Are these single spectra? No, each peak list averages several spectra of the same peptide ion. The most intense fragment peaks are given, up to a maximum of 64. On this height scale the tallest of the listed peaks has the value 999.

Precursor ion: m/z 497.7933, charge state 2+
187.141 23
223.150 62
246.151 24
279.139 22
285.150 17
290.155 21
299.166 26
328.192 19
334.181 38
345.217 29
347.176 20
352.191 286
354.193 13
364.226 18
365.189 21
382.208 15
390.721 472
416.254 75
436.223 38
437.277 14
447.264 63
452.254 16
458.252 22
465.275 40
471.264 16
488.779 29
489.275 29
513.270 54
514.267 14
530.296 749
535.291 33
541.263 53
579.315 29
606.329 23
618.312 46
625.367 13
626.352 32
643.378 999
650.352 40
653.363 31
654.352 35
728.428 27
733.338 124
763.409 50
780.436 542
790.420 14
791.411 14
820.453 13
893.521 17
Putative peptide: TLHINAVAR
Conf.: very strong, 99%
Competing matches: none
Elemental formula: C43H75N15O12; Monoisotopic mass: 993.5720 Da; Intensity explained: 86%; Cleavages seen: 8 of 8; Stretches of unproven order: none
Ions assigned: 187.141 a2; 246.151 y2; 285.150 internal NAV; 299.166 internal INA; 328.192 y3-NH3; 334.181 b3-H2O; 345.217 y3; 352.191 b3; 364.226 internal LHI; 365.189 internal HIN; 382.208 y7-NH3²⁺; 390.721 y7²⁺; 416.254 y4; 436.223 internal HINA; 437.277 a4; 447.264 y8²⁺; 465.275 b4; 488.779 precursor-H2O²⁺; 489.275 precursor-NH3²⁺; 513.270 y5-NH3; 514.267 y5-NH3 isotope; 530.296 y5; 579.315 b5; 626.352 y6-NH3; 643.378 y6; 650.352 b6; 763.409 y7-NH3; 780.436 y7; 820.453 b8; 893.521 y8

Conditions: Derived from Zea mays. Precursors were fragmented using CID.